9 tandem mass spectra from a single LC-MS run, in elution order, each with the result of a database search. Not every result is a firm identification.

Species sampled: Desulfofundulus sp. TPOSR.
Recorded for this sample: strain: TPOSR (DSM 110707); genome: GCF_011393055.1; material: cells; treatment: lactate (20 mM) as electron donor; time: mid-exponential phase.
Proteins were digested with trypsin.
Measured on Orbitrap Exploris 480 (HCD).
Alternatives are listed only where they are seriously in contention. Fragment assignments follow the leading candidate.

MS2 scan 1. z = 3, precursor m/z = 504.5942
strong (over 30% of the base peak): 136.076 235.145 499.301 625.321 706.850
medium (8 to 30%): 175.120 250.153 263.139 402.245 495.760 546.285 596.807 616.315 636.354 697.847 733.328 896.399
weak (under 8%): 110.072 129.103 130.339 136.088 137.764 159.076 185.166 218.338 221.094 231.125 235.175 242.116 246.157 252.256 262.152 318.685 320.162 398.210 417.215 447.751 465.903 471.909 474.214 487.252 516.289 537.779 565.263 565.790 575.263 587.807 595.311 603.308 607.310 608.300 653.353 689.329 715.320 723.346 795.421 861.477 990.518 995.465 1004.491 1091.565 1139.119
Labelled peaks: y1 +R 175.120, y2 +A 246.157, y4 +GV 402.245, y5 +P 499.301, y5^2+ 250.153, y6 +H 636.354, y6^2+ 318.685, y8 +D(-18.01)K 861.477, y9 +E 990.518, y9^2+ 495.760, y10 +T 1091.565, y10^2+ 546.285, y11^2+ +T 596.807, y11^3+ 398.210, y12^2+ +G 625.321, y12^3+ 417.215, y13^2+ +Y 706.850, b2 +VY 263.139, b3 +G 320.162, y9-17^2+ 487.252, y11-18^2+ 587.807, y12-18^2+ 616.315, y13-18^2+ 697.847, b9-18 995.465, a2 235.145, int GT 159.076, int YG 221.094, H immonium 110.072, Y immonium 136.076
Best hit: VYGTTED(-18.01)KHPGVAR 80%; VYGTTE(-18.01)DKHPGVAR 5%

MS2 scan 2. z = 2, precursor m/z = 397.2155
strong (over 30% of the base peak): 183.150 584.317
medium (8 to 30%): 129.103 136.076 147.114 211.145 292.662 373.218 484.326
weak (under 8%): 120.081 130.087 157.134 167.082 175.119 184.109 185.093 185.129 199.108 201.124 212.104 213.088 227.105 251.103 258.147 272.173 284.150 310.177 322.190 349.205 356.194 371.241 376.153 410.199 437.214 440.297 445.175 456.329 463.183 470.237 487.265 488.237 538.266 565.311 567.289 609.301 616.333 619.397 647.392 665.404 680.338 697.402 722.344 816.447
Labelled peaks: y1 +R 175.119, y4 +YEA 538.266, y5 +A 609.301, y6 +A 680.338, b2 +LA 185.129, a2 157.134, Y immonium 136.076
Best hit: LAAYEAR 60%

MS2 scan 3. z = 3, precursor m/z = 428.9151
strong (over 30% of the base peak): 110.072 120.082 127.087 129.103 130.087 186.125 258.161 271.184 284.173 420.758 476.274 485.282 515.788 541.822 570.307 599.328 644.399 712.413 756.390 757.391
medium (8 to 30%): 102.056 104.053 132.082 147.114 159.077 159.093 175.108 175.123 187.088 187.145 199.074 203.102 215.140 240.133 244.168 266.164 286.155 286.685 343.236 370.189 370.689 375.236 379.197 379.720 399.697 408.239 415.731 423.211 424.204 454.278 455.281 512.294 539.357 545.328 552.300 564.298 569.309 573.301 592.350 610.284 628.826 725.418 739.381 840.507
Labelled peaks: y3 +LSR 375.236, y4 +H 512.294, y5 +S 599.328, y6 +I 712.413, y7 +K 840.507, y7^2+ 420.758, y8^2+ +E 485.282, y9^2+ +I 541.822, y10^2+ +T 592.350, b2 +TT 203.102, y8-18^2+ 476.274, a2 175.108, E immonium 102.056, H immonium 110.072
Best hit: TTIEKISHLSR 99%
Theoretical neutral mass: 1283.7197 Da
Precursor mass error: +2.9 ppm
Bond coverage: 8 of 10

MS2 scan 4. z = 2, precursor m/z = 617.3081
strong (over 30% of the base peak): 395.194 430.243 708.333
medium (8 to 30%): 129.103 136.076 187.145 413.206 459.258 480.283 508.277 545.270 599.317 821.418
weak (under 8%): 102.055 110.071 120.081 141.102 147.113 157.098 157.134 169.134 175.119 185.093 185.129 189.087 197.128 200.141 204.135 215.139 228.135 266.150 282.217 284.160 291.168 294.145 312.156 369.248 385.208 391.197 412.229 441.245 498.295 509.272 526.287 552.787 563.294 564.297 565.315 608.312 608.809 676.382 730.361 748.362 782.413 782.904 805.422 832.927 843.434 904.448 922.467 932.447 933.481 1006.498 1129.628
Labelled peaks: y1 +R 175.119, y4 +PAS 430.243, y5 +D 545.270, y6 +Y 708.333, y7 +I 821.418, y8 +T 922.467, y10^2+ +S(-18.01)L 552.787, b3 +ES(-18.01)L 312.156, b4 +T 413.206, b5 +I 526.287, y4-18 412.229, y8-18 904.448, y9-18^2+ 509.272, b3-18 294.145, b4-18 395.194, b5-18 508.277, a1 102.055, a3 284.160, a4 385.208, a5 498.295, int LT-28 187.145, int LT-18 197.128, int LT 215.139, Y immonium 136.076
Best hit: ES(-18.01)LTIYDPASR 65%; E(-18.01)SLTIYDPASR 10%

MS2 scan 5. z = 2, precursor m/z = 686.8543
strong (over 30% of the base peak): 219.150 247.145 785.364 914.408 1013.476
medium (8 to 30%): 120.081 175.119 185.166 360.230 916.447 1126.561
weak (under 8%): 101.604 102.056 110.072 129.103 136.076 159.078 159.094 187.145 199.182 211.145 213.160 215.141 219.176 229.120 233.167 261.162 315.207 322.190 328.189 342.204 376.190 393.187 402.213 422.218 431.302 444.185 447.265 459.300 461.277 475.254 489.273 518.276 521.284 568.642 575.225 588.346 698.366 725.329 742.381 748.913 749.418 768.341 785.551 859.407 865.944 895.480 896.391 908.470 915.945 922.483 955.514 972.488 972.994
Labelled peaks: y1 +R 175.119, y4 +D(-18.01)GD 444.185, y5 +M 575.225, y7 +PL 785.364, y7^2+ 393.187, y8 +E 914.408, y9 +V 1013.476, y10 +I 1126.561, b2 +VF 247.145, b3 +I 360.230, b4 +V 459.300, b5 +E 588.346, y7-17 768.341, y8-18 896.391, a2 219.150, a4 431.302, int IV-28 185.166, int PL 211.145, int IV 213.160, int VE 229.120, int FI-28 233.167, int FI 261.162, int IVE 342.204, int FIVE 489.273, E immonium 102.056, F immonium 120.081
Best hit: VFIVEPLMD(-18.01)GDR 45%; VFIVEPLMDGD(-18.01)R 45%

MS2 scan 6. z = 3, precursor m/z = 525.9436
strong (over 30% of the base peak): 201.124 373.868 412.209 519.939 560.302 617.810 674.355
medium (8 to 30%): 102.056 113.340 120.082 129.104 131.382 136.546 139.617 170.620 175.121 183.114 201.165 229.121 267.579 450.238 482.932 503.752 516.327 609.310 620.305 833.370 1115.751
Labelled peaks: none made
Best hit: no peptide assigned

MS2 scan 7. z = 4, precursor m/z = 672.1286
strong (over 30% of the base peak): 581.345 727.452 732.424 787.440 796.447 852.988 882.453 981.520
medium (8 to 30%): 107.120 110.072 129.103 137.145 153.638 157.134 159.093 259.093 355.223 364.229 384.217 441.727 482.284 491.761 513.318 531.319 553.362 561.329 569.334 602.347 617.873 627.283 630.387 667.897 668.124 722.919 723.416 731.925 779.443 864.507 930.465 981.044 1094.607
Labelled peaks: none made
Best hit: unidentified

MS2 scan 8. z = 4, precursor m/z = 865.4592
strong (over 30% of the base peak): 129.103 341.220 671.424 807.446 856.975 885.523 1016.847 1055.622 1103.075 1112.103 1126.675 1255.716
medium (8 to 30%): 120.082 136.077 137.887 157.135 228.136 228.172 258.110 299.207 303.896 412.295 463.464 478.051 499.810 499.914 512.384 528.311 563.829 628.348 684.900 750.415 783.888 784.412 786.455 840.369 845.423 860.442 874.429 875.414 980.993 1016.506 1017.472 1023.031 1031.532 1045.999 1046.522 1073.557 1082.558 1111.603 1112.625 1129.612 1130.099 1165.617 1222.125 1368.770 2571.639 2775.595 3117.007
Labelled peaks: y6 671.424, y7 +D 786.455, y8 +V 885.523, y9^2+ +I 499.810, y10 +G 1055.622, y10^2+ 528.311, y11 +A 1126.675, y11^2+ 563.829, y12 +E 1255.716, y12^2+ 628.348, y13 +I 1368.770, y13^2+ 684.900, y14^2+ +M 750.415, y15^2+ +N 807.446, y16^2+ +V 856.975, y19^2+ +GEY 1031.532, y21^2+ +LT(-18.01) 1129.612, y23^2+ +NA 1222.125, b2 +VK 228.172, b3 +A 299.207, b4 +L 412.295, b10 1016.506, b20^2+ 1045.999, y19-17^2+ 1023.031, b16-17^2+ 783.888, int EAG 258.110, int AGIV 341.220, F immonium 120.082, Y immonium 136.077
Best hit: VKALPDGMGFNALT(-18.01)GEYVNMIEAGIVDPAKVTR 75%; VKALPD(-18.01)GMGFNALTGEYVNMIEAGIVDPAKVTR 10%

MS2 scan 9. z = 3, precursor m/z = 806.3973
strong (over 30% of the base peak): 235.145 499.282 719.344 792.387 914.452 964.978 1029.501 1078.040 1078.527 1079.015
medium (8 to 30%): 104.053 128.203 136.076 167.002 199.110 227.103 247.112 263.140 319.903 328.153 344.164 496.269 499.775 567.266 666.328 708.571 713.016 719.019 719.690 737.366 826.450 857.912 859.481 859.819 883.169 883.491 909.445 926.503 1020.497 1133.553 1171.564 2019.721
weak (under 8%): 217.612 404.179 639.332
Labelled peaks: y5 666.328, y6 +A 737.366, y8 +TA 909.445, y14^2+ 792.387, y15^2+ +M 857.912, y16^2+ +L 914.452, y17^2+ +T 964.978, y18^2+ +E 1029.501, y19^2+ +P 1078.040, y19^3+ 719.019, b2 +YV 263.140, y6-18 719.344, y10-18 1133.553, y18-18^2+ 1020.497, a2 235.145, int PE-28 199.110, int PE 227.103, int PET 328.153, M immonium 104.053, Y immonium 136.076
Best hit: YVPETLMPALEELTAAYQEAR with a sodium ion in place of a proton (+21.982 Da) (unlocalised) 40%